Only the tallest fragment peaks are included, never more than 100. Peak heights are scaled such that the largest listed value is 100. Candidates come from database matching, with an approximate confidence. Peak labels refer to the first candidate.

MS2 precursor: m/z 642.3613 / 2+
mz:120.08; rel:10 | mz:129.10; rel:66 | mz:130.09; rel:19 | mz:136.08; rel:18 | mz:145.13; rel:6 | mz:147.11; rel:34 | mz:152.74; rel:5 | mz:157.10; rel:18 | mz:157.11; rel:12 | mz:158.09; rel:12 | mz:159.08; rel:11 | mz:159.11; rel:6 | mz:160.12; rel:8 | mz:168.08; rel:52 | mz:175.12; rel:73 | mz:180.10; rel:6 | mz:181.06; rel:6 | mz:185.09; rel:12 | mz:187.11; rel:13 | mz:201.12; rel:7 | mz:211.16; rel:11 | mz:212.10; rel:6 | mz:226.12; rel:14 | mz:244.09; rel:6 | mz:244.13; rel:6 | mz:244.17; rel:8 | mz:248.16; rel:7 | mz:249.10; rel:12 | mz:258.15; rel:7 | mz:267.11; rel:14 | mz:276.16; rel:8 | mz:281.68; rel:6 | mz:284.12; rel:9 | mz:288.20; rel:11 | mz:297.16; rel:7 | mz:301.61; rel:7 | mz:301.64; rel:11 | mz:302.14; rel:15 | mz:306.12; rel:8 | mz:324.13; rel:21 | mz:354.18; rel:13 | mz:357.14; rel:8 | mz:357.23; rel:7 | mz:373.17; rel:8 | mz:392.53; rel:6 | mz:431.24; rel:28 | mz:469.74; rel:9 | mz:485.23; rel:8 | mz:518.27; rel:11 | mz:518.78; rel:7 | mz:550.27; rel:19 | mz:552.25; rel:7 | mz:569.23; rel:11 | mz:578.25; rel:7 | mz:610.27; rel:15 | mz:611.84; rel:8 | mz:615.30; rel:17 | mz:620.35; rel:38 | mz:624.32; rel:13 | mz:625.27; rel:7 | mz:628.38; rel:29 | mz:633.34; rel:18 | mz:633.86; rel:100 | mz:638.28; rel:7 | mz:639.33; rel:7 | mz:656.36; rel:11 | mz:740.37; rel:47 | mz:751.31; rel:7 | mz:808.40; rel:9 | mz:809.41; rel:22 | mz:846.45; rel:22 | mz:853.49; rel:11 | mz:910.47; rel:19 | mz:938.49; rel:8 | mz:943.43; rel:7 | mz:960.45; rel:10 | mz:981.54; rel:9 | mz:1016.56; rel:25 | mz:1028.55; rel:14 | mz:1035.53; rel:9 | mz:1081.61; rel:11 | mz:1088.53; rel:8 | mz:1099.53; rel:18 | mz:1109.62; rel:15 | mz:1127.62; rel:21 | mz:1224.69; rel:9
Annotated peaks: y1 +R 175.12, y3 +QQ 431.24, y5 +PQ 656.36, y9 1028.55, y10 +V 1127.62, b3 +RVT 357.23, b6 +GLT 628.38, b8 +PQ 853.49, b9 +Q 981.54, b10 +Q 1109.62, y1-H2O 157.11, y1-NH3 158.09, y5-NH3 639.33, y6-NH3 740.37, y8-NH3 910.47, a10 1081.61, prec-NH3 2+ 633.86, VTG internal 258.15, PQQ internal 354.18
Putative IDs:
* RVTGLTPQQQR: 99%
Calculated mass: 1282.7106 Da; Precursor error: -2.0 ppm; Backbone bonds with an ion: 7 of 10; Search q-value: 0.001; Measured neutral mass: 1282.708 Da; Order not fixed by the main ion series: G4-T6, P7-Q8

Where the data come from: Peptides were produced with trypsin as the protease. The peptide ions were fragmented by HCD; the mass spectrometer was Q Exactive HF.